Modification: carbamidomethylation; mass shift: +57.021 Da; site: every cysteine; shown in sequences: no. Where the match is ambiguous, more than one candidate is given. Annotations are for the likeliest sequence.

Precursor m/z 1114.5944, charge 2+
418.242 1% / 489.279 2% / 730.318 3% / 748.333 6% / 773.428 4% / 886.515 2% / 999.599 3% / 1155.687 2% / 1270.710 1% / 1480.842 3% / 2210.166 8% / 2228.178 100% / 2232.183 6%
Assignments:
  418.242 y4
  489.279 y5
  730.318 b7-H2O
  748.333 b7
  773.428 y8
  886.515 y9
  999.599 y10
  1155.687 y12
  1270.710 y13
  1480.842 y15
  2228.178 prec
Plausible peptides:
#1 ITCTNGTPIDGVLINAVASVGR [90%]
PTMs: only the fixed ones
Calculated mass: 2227.1631 Da
Error: +5.0 ppm
Cleavages seen: 8 of 21
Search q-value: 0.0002
Neutral mass: 2227.174 Da
Residues whose order the peaks leave open: I1-T7, P8-I9, G11-V12, N15-V17, S19-R22

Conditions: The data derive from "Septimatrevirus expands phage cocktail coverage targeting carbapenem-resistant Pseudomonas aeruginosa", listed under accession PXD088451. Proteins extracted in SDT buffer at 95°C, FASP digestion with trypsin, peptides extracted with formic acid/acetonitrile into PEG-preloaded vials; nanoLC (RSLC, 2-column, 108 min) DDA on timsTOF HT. enzyme=trypsin. Data acquired on timsTOF HT.